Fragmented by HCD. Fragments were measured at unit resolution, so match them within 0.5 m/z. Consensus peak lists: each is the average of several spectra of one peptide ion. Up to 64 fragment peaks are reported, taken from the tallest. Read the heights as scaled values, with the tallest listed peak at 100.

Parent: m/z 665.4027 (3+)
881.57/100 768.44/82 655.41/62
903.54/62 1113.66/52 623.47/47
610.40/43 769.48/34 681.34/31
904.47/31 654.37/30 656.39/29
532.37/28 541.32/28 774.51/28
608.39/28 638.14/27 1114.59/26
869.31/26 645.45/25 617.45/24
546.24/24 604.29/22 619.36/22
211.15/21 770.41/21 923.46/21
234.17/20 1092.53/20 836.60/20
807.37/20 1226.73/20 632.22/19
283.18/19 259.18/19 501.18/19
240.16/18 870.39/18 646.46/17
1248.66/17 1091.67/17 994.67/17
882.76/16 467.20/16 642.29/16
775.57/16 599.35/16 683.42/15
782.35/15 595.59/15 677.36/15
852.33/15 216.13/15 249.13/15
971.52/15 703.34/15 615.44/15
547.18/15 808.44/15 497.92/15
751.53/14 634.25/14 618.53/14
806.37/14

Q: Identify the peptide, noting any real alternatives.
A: KVGQIL[Label:13C(6)]EEPLLINTSL[Label:13C(6)]SK
Est. probability: 0.99

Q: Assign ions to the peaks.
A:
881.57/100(y(8)) 768.44/82(y(7)) 655.41/62(y(6))
903.54/62(b(8)) 1113.66/52(b(10)) 623.47/47(unknown)
610.40/43(unknown) 769.48/34(y(7) iso1) 681.34/31(unknown)
904.47/31(b(8) iso1) 654.37/30(unknown) 656.39/29(y(6) iso1)
532.37/28(unknown) 541.32/28(y(5)) 774.51/28(b(7))
608.39/28(unknown) 638.14/27(unknown) 1114.59/26(b(10) iso1)
869.31/26(unknown) 645.45/25(b(6)) 617.45/24(a(6))
546.24/24(y(10)++) 604.29/22(unknown) 619.36/22(unknown)
211.15/21(b(2)-NH3) 770.41/21(unknown) 923.46/21(unknown)
234.17/20(y(2)) 1092.53/20(unknown) 836.60/20(unknown)
807.37/20(unknown) 1226.73/20(b(11)) 632.22/19(unknown)
283.18/19(unknown) 259.18/19(unknown) 501.18/19(unknown)
240.16/18(unknown) 870.39/18(unknown) 646.46/17(unknown)
1248.66/17(unknown) 1091.67/17(y(10)) 994.67/17(y(9))
882.76/16(y(8) iso1) 467.20/16(unknown) 642.29/16(unknown)
775.57/16(b(7) iso1) 599.35/16(unknown) 683.42/15(unknown)
782.35/15(unknown) 595.59/15(unknown) 677.36/15(unknown)
852.33/15(unknown) 216.13/15(y(2)-H2O) 249.13/15(unknown)
971.52/15(unknown) 703.34/15(unknown) 615.44/15(unknown)
547.18/15(unknown) 808.44/15(unknown) 497.92/15(y(9)++)
751.53/14(unknown) 634.25/14(unknown) 618.53/14(unknown)
806.37/14(unknown)

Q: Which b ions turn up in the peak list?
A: b6, b7, b8, b10 and b11.